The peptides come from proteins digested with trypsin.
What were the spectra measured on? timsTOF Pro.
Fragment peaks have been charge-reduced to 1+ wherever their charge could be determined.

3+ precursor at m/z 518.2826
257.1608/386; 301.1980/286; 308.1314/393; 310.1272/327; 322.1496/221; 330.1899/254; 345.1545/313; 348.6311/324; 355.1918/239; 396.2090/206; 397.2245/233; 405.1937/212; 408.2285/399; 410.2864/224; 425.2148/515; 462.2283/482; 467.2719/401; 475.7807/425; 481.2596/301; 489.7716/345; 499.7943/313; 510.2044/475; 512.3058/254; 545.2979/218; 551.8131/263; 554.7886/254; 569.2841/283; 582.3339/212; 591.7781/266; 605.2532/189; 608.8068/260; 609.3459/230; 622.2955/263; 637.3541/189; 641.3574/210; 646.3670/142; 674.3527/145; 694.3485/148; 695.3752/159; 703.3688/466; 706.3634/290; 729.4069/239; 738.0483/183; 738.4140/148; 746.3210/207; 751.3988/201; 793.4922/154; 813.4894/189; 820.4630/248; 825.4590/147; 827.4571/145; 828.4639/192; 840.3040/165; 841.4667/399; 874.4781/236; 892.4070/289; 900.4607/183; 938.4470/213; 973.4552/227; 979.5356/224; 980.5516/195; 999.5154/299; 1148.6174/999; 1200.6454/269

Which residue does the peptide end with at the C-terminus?
Lysine, written K.

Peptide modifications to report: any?
The answer is no.

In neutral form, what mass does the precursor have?
The expression (m/z − 1.00728) × 3 evaluates to 1551.826 Da.

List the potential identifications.
1. KAGPSLSSLHLWEK | 0.90

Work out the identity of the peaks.
462.2283 → y(3)
841.4667 → b(9)
257.1608 → b(3)
489.7716 → b(10)(2+)
481.2596 → b(10)-NH3(2+)
999.5154 → y(8)
641.3574 → b(7)
695.3752 → b(13)-NH3(2+)
825.4590 → y(6)